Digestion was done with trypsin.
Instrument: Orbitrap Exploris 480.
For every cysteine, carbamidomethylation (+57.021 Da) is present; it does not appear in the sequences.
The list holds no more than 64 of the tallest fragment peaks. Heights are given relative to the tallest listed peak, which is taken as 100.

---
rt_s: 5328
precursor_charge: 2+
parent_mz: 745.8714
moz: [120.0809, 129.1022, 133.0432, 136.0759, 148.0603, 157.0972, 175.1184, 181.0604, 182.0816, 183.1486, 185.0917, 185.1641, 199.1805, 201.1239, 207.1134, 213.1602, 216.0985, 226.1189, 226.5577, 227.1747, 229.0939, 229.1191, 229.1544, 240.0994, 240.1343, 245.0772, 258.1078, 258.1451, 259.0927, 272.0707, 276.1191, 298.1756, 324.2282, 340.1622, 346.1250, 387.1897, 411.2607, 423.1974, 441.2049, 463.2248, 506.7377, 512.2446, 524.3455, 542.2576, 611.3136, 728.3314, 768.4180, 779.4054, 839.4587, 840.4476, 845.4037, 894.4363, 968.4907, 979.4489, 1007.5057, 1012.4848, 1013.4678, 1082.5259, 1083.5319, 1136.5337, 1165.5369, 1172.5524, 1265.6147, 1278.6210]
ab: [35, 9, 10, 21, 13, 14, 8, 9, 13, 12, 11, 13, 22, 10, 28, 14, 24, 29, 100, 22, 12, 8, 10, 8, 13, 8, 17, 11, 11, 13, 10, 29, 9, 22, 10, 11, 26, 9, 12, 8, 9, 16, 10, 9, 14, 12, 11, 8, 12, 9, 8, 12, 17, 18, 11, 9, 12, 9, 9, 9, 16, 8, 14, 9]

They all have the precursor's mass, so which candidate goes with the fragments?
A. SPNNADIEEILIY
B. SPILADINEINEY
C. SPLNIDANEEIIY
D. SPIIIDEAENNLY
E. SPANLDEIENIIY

Answer: D, SPIIIDEAENNLY. Match counts for b and y ions: 3 for A, 5 for B, 3 for C, 9 for D and 2 for E.

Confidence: secure
Peak annotations:
* 136.0759 = immonium Y
* 157.0972 = a2
* 182.0816 = y1
* 185.0917 = b2
* 298.1756 = b3
* 411.2607 = b4
* 524.3455 = b5
* 768.4180 = b7
* 839.4587 = b8
* 968.4907 = b9
* 1082.5259 = b10
* 1083.5319 = b10 isotope